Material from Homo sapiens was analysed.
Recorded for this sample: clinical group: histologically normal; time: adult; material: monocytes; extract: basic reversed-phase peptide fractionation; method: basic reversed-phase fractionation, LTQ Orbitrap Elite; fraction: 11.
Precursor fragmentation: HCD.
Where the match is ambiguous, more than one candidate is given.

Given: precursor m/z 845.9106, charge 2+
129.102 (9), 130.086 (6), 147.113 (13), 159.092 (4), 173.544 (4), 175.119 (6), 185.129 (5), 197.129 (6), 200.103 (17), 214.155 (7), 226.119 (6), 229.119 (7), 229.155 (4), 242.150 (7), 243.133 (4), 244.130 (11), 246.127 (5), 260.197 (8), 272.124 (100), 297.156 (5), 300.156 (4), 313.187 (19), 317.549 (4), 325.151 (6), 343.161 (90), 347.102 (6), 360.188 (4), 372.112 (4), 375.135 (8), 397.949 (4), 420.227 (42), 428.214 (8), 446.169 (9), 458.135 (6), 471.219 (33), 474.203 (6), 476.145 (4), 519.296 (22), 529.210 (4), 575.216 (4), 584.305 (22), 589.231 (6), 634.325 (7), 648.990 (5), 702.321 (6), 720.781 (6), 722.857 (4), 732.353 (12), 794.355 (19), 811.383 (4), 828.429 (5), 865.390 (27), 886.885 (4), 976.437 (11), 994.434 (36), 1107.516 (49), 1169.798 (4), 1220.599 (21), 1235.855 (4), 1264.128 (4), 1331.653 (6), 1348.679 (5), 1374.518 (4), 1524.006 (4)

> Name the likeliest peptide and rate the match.
[+43.0058]-DLAQIIEAC[+57.0215]DVC[+57.0215]LK 0.99

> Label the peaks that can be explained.
147.113 (y1) | 260.197 (y2) | 420.227 (y3) | 519.296 (y4) | 634.325 (y5) | 794.355 (y6) | 865.390 (y7) | 994.434 (y8) | 1107.516 (y9) | 1220.599 (y10) | 272.124 (b2) | 343.161 (b3) | 471.219 (b4) | 584.305 (b5) | 129.102 (y1-18) | 130.086 (y1-17) | 325.151 (b3-18) | 244.130 (a2) | 185.129 (internal LA) | 200.103 (internal AQ) | 214.155 (internal QI-28) | 242.150 (internal QI) | 243.133 (internal IE) | 313.187 (internal LAQ) | 347.102 (internal AC[+57.0215]D) | 375.135 (internal C[+57.0215]DV) | 446.169 (internal AC[+57.0215]DV) | 474.203 (internal IEAC[+57.0215]) | 476.145 (internal EAC[+57.0215]D)

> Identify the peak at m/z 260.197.
The signal at m/z 260.197 is annotated y2: the last 2 residues (LK), charge 1+.

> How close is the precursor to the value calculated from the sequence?
The calculated value is m/z 845.9106, and the resulting error is 0.0 ppm.